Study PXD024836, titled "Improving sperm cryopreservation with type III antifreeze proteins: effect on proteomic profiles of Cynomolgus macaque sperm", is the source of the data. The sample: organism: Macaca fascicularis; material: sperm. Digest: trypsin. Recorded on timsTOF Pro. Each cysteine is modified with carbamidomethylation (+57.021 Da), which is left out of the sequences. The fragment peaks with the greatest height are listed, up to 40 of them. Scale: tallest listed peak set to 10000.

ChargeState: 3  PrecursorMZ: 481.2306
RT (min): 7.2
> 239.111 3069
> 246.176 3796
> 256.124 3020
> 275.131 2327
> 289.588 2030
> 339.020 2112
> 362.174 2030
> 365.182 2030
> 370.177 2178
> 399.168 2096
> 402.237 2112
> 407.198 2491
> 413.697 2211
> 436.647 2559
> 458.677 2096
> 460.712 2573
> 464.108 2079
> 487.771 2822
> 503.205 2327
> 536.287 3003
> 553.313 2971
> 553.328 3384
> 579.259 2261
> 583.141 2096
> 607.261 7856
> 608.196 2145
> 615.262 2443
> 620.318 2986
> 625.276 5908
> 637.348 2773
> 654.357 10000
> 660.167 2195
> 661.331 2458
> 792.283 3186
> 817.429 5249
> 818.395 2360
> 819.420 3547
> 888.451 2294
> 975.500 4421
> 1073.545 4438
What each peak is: 553.313 -> y4+ | 654.357 -> y5+ | 817.429 -> y6+ | 888.451 -> y7+ | 975.500 -> y8+ | 239.111 -> b2+ | 625.276 -> b6+ | 536.287 -> y4-NH3+ | 637.348 -> y5-NH3+ | 607.261 -> b6-H2O+
Best candidate: HTMPSAYTQHLR (0.85)
PTMs: none
Molecular formula: C62H96N20O18S
Precursor error: -16.1 ppm
Intensity explained: 38%
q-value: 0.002
Neutral mass: 1440.670 Da
Cleavage: one end was not made by the enzyme